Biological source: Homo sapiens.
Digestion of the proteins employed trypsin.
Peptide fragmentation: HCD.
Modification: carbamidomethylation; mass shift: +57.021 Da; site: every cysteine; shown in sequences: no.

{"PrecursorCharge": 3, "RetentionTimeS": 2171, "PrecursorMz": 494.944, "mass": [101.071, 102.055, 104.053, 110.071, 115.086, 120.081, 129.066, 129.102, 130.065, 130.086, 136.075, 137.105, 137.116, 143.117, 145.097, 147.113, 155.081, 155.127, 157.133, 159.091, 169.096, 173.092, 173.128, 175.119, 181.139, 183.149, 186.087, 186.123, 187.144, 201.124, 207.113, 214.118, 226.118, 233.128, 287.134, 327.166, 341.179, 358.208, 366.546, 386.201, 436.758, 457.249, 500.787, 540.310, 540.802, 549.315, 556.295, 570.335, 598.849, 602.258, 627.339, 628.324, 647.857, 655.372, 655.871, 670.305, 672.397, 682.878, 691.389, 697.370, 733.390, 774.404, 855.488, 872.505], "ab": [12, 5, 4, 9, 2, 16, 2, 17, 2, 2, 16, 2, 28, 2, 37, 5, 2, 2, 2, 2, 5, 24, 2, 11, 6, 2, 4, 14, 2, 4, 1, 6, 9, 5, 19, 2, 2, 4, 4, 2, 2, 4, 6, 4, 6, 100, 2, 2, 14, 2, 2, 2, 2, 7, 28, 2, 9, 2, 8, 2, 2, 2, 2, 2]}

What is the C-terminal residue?
The residue is arginine (R).

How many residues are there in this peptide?
Number of residues: 13.

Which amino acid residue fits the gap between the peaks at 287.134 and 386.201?
The observed gap, 99.067, agrees with the residue mass of valine (V), 99.068.

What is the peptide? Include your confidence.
{"TANVPQTVPMRLR": "99%"}

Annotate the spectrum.
ion	m/z
immonium Q	101.07
immonium M	104.05
a2	145.10
b2-H2O	155.08
b2	173.09
int TV-CO	173.13
y1	175.12
int AN	186.09
int NV-CO	186.12
int TV	201.12
int NV	214.12
int PQ	226.12
b3	287.13
int PQT	327.17
a4	358.21
b4	386.20
y7 2+	436.76
y8 2+	500.79
y9-H2O 2+	540.31
y9-NH3 2+	540.80
y9 2+	549.32
y10 2+	598.85
y5-NH3	655.37
y11 2+	655.87
y5	672.40
y12-NH3 2+	682.88
y12 2+	691.39
y7-NH3	855.49
y7	872.51